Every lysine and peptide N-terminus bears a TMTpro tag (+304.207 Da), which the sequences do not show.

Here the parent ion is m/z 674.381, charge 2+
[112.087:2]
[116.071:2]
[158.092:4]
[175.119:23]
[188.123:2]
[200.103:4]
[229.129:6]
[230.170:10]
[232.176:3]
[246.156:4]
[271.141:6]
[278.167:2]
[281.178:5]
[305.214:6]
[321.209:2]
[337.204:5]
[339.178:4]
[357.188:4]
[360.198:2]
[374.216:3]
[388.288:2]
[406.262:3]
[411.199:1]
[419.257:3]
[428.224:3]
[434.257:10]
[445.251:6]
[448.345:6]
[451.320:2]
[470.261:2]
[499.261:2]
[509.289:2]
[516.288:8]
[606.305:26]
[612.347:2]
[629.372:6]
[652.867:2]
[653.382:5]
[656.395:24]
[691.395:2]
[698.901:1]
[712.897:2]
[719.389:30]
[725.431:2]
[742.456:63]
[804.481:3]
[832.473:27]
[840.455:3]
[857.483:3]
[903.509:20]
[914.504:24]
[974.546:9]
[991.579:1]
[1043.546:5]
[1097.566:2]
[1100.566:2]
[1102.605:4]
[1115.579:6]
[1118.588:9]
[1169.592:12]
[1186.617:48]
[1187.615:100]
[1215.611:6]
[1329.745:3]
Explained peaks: 175.119 [y1 +R]; 246.156 [y2 +A]; 374.216 [y3 +Q]; 445.251 [y4 +A]; 516.288 [y5 +A]; 629.372 [y6 +L]; 742.456 [y7 +L]; 857.483 [y8 +D]; 914.504 [y9 +G]; 434.257 [b1 +E]; 606.305 [b3 +GD]; 719.389 [b4 +L]; 832.473 [b5 +L]; 903.509 [b6 +A]; 974.546 [b7 +A]; 1102.605 [b8 +Q]; 158.092 [y1-NH3]; 229.129 [y2-NH3]; 357.188 [y3-NH3]; 428.224 [y4-NH3]; 499.261 [y5-NH3]; 612.347 [y6-NH3]; 725.431 [y7-NH3]; 840.455 [y8-NH3]; 406.262 [a1]; 691.395 [a4]; 804.481 [a5]; 200.103 [int AQ]; 271.141 [int AAQ]; 112.087 [immonium R-NH3]; 305.214 [whole tag]
Possible sequences:
1) EGDLLAAQAR (0.99)
Modified residues: only the fixed ones | Elemental formula: C51[13C]7H99N15[15N]2O19 | Calculated mass: 1346.7479 Da | Explained intensity: 53% | Backbone bonds with an ion: 9 of 9 | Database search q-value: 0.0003

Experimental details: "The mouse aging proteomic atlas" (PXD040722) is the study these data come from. The sample analysed here came from Mus musculus. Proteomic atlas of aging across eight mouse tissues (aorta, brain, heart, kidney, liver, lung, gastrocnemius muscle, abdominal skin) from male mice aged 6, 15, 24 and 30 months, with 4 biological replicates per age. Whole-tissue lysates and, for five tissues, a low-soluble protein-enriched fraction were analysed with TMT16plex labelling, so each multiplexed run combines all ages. The sample: strain: C57BL/6J; genotype: wild type; mixed in run: ages 6, 15, 24 and 30 months. Enzymatic digestion was performed using trypsin. The experiment used Orbitrap Fusion Lumos as its mass spectrometer.